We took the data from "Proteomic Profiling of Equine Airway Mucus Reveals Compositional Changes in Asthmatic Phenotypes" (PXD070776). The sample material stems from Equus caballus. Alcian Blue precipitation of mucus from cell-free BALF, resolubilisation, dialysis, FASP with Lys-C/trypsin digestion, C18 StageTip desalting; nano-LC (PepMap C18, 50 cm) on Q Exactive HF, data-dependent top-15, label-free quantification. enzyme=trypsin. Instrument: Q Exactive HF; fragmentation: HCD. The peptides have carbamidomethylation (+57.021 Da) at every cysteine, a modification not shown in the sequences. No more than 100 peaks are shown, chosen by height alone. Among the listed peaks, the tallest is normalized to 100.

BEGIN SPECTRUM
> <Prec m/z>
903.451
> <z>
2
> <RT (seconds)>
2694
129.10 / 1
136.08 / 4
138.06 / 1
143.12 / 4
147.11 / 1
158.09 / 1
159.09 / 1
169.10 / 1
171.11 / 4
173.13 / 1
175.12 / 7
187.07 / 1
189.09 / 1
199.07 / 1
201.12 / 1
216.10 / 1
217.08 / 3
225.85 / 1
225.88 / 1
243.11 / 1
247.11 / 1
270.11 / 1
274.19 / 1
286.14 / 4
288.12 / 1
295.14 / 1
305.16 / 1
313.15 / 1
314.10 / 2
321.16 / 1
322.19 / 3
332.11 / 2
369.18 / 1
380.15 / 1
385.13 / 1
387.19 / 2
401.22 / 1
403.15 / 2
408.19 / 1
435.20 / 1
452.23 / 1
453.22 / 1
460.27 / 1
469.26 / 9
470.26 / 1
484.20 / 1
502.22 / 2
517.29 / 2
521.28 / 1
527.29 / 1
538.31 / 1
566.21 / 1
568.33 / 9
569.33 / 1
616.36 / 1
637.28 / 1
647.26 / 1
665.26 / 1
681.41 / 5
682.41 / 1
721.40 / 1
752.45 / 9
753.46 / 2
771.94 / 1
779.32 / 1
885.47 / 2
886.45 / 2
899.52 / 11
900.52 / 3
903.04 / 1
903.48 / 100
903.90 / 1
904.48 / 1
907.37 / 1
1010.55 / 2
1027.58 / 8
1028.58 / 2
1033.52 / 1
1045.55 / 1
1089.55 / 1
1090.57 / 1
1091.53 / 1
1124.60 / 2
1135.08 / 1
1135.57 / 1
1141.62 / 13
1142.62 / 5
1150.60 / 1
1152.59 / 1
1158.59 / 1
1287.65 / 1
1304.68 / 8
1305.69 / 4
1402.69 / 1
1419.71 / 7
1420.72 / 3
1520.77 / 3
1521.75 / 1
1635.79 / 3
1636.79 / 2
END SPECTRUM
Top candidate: VADTDYNQFAIVFFR [very strong, 99%]
Modified residues: none
Chemical formula: C85H120N20O24
Theoretical neutral mass: 1804.8784 Da
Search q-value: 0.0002
Source protein: Lipocalin 2 (LCN2, A0A9L0SLH9)
Residues: 238-252
Assigned peaks: imm. Y = 136.08; a2 = 143.12; y1-NH3 = 158.09; b2 = 171.11; y1 = 175.12; int(AD) = 187.07; int(DT-CO) = 189.09; int(DT-H2O) = 199.07; int(DT) = 217.08; int(NQ) = 243.11; int(ADT-H2O) = 270.11; b3 = 286.14; int(ADT) = 288.12; int(FF) = 295.14; y2-NH3 = 305.16; int(DTD-H2O) = 314.10; y2 = 322.19; int(DTD) = 332.11; b4-H2O = 369.18; int(TDY) = 380.15; b4 = 387.19; int(ADTD) = 403.15; y3-NH3 = 452.23; y3 = 469.26; y3 M+1 = 470.26; b5-H2O = 484.20; b5 = 502.22; y4 = 568.33; y4 M+1 = 569.33; y5 = 681.41; y5 M+1 = 682.41; y6 = 752.45; y6 M+1 = 753.46; b7 = 779.32; y7 = 899.52; y7 M+1 = 900.52; y8-NH3 = 1010.55; y8 = 1027.58; y8 M+1 = 1028.58; y9-NH3 = 1124.60; y9 = 1141.62; y9 M+1 = 1142.62; y10-NH3 = 1287.65; y10 = 1304.68; y10 M+1 = 1305.69; y11-NH3 = 1402.69; y11 = 1419.71; y11 M+1 = 1420.72; y12 = 1520.77; y13 = 1635.79; y13 M+1 = 1636.79